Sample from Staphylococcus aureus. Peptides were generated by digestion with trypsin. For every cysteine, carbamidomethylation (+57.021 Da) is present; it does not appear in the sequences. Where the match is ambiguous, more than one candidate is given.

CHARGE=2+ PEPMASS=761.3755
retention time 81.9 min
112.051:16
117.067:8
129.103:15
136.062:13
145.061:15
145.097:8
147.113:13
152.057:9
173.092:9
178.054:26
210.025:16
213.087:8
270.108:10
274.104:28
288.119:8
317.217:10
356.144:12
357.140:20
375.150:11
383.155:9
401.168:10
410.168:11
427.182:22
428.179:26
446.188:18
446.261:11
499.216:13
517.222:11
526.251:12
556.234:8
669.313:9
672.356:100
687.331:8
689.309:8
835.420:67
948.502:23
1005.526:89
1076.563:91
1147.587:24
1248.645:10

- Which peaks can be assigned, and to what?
  - 672.356: y6
- 1076.563: y10
- 1005.526: y9
- 835.420: y7
- 274.104: b3
- 428.179: b5-H2O
- 948.502: y8
- 427.182: PEEA internal
- 357.140: b4-H2O
- 446.188: b5
- 145.061: b2
- 129.103: y1-H2O
- 499.216: b6-H2O
- 147.113: y1
- 356.144: PEE internal
- 526.251: PEEAV internal
- 446.261: y4
- 517.222: b6
- 375.150: b4
- 1248.645: y12
- 270.108: GET-H2O internal
- 317.217: y3
- 173.092: TA internal
- 556.234: b7-H2O
- 687.331: b8
- 288.119: GET internal
- 145.097: TA-CO internal
- 117.067: a2

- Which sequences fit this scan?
  SGETAAGLYPEEAVK
Assignment confidence: 99%
Other contenders: none